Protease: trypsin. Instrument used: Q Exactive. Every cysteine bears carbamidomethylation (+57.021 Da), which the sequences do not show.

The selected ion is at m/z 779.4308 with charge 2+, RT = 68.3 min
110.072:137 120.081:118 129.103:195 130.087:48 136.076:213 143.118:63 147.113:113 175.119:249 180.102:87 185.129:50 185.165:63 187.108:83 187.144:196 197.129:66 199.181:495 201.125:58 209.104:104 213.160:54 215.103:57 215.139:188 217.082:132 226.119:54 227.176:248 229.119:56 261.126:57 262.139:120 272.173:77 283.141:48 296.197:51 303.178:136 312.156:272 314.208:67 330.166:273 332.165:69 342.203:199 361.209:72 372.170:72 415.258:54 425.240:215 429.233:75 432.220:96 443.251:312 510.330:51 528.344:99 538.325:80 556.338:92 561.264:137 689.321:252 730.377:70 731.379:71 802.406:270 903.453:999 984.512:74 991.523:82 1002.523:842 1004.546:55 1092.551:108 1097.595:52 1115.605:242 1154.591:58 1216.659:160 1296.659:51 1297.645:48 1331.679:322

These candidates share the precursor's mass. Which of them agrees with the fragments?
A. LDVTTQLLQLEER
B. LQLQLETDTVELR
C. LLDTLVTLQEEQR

Result: C, LLDTLVTLQEEQR.

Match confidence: 0.99
Peak identities:
* 903.453 = y7
* 1002.523 = y8
* 199.181 = a2
* 1331.679 = y11
* 443.251 = b4
* 330.166 = internal LDT
* 312.156 = internal LDT-H2O
* 802.406 = y6
* 689.321 = y5
* 175.119 = y1
* 227.176 = b2
* 1115.605 = y9
* 425.240 = b4-H2O
* 342.203 = b3
* 187.144 = internal TL-CO
* 215.139 = internal TL
* 1216.659 = y10
* 561.264 = y4
* 303.178 = y2
* 217.082 = internal DT
* 528.344 = a5
* 432.220 = y3
* 556.338 = b5
* 538.325 = b5-H2O
* 429.233 = internal DTLV
* 984.512 = y8-H2O
* 314.208 = a3
* 197.129 = internal TL-H2O
* 185.165 = internal LV-CO
* 201.125 = internal VT
* 229.119 = internal LD
* 213.160 = internal LV
* 415.258 = a4
* 1097.595 = y9-H2O